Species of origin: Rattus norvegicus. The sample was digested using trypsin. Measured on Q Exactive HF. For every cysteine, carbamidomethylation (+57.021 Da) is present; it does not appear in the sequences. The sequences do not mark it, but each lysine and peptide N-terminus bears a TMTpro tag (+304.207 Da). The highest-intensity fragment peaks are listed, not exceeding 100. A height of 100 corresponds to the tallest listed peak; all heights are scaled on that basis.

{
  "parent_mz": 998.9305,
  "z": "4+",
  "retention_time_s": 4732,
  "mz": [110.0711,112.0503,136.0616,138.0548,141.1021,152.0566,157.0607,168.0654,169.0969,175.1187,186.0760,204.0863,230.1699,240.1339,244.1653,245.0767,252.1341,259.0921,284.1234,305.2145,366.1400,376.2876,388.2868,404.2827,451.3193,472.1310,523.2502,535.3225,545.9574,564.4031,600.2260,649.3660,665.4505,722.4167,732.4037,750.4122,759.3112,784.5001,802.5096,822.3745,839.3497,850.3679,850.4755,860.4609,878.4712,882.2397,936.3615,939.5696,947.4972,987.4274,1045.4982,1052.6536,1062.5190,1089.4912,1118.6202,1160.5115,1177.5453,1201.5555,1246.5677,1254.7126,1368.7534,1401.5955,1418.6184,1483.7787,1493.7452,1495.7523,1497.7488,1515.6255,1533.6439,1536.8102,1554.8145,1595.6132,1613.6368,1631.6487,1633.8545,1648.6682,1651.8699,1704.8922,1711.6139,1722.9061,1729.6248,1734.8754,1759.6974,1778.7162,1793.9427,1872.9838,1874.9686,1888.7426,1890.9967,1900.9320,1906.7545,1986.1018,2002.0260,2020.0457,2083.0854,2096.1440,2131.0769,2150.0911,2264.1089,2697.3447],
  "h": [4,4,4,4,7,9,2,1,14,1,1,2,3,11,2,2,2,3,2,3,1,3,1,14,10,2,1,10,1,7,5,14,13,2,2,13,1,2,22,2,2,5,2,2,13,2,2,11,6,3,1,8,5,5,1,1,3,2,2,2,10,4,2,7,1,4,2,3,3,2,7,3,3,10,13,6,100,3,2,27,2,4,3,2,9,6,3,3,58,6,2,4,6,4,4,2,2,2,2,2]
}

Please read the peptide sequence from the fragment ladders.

With a charge of 4+, the precursor at m/z 998.9305 amounts to 3991.693 Da as a neutral molecule.

y series, C-terminal residue first, counted from water plus a proton (19.018):
y1 451.3193: +432.3015 = K(+304.21)
y2 564.4031: +113.0838 = L/I
y3 665.4505: +101.0474 = T
y4 802.5096: +137.0591 = H
y5 939.5696: +137.0600 = H
y6 1052.6536: +113.0840 = L/I
y8 1254.7126: +202.0590 = a gap that fits A + M, or D + S (order open)
y9 1368.7534: +114.0408 = N
y10 1483.7787: +115.0253 = D
y11 1554.8145: +71.0358 = A
y12 1651.8699: +97.0554 = P
y13 1722.9061: +71.0362 = A
y14 1793.9427: +71.0366 = A
y15 1890.9967: +97.0540 = P
y16 2020.0457: +129.0490 = E
y18 2264.1089: +244.0632 = a gap that fits D + E (order open)
MH+ exceeds the last y ion by 1728.59, corresponding to an unassigned stretch

b ladder from the N-terminus, baseline proton = 1.007:
b1 404.2827: +403.2754 = V with the terminal +304.21
b2 535.3225: +131.0398 = M
b3 649.3660: +114.0435 = N
b4 750.4122: +101.0462 = T
b5 878.4712: +128.0590 = Q

Given the precursor mass, the b ion at 878.4712 and the y ion at 2264.1089 break bonds that are 851.13 apart: an unassigned stretch

The steps fix VMNTQ[851.13][244.0632]EPAAPADN[202.0590]LHHTLK, where a mass stands for residues that they leave open. L stands for leucine or isoleucine, which have the same mass.

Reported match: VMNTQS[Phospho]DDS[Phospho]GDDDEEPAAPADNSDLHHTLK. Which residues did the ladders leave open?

851.13: S[Phospho]DDS[Phospho]GDD, 851.126 by calculation
244.0632: DE, 244.070 by calculation
202.0590: SD, 202.059 by calculation
The peptide's calculated mass is 3991.695 Da.

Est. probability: 99%
Fragment ions: 451.3193 -> y1+ | 564.4031 -> y2+ | 665.4505 -> y3+ | 802.5096 -> y4+ | 939.5696 -> y5+ | 1052.6536 -> y6+ | 1254.7126 -> y8+ | 1368.7534 -> y9+ | 1483.7787 -> y10+ | 1554.8145 -> y11+ | 1651.8699 -> y12+ | 1722.9061 -> y13+ | 1793.9427 -> y14+ | 1890.9967 -> y15+ | 2020.0457 -> y16+ | 2264.1089 -> y18+ | 404.2827 -> b1+ | 535.3225 -> b2+ | 649.3660 -> b3+ | 750.4122 -> b4+ | 878.4712 -> b5+ | 784.5001 -> y4-H2O+ | 1536.8102 -> y11-H2O+ | 1633.8545 -> y12-H2O+ | 1704.8922 -> y13-H2O+ | 1872.9838 -> y15-H2O+ | 2002.0260 -> y16-H2O+ | 2131.0769 -> y17-H2O+ | 1613.6368 -> y26-NH3++ | 732.4037 -> b4-H2O+ | 860.4609 -> b5-H2O+ | 947.4972 -> b6-H3PO4+ | 1062.5190 -> b7-H3PO4+ | 1177.5453 -> b8-H3PO4+ | 376.2876 -> a1+ | 722.4167 -> a4+ | 850.4755 -> a5+ | 141.1021 -> PA-CO internal | 169.0969 -> PA internal | 240.1339 -> PAA internal | 245.0767 -> DE internal | 259.0921 -> EE internal | 284.1234 -> PAD internal | 523.2502 -> PAAPAD internal | 600.2260 -> PADNSD internal | 110.0711 -> immonium H | 305.2145 -> whole tag